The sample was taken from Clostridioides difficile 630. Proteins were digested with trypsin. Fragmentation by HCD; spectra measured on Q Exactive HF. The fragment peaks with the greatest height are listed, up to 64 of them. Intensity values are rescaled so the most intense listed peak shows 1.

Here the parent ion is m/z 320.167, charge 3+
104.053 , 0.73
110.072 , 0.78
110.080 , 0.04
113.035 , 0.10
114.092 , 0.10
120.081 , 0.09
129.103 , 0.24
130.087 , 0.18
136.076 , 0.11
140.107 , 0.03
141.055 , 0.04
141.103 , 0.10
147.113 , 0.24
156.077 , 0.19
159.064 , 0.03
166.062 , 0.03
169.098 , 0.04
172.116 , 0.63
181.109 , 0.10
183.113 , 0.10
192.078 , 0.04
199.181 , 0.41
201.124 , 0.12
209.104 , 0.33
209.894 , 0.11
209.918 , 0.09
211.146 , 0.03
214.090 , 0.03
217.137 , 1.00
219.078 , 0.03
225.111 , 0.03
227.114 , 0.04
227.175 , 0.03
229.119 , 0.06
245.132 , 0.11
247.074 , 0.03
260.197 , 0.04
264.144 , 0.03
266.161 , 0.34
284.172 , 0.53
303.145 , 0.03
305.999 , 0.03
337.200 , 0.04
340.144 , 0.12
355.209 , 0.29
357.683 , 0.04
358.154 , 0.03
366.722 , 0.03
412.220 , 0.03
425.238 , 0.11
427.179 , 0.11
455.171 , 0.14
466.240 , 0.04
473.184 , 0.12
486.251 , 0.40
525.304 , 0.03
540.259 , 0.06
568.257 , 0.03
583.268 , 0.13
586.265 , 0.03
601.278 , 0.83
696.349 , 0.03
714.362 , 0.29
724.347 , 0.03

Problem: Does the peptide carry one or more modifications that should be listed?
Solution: None.

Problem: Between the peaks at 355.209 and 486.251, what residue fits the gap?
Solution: gap=131.042; residue=methionine (M); residue mass=131.040

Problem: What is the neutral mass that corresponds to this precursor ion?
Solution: Evaluating 3 × (m/z − 1.00728) gives 957.479 Da.

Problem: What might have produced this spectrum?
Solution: MILDMAHK (99%)

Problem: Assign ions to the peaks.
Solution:
- 147.113: y1
- 284.172: y2
- 355.209: y3
- 486.251: y4
- 601.278: y5
- 714.362: y6
- 357.683: y6²⁺
- 245.132: b2
- 129.103: y1-H2O
- 130.087: y1-NH3
- 266.161: y2-H2O
- 337.200: y3-H2O
- 583.268: y5-H2O
- 696.349: y6-H2O
- 217.137: a2
- 181.109: internal AH-CO
- 199.181: internal IL-CO
- 201.124: internal LD-CO
- 209.104: internal AH
- 227.175: internal IL
- 229.119: internal LD
- 247.074: internal DM
- 340.144: internal MAH
- 455.171: internal DMAH
- 104.053: imm M
- 110.072: imm H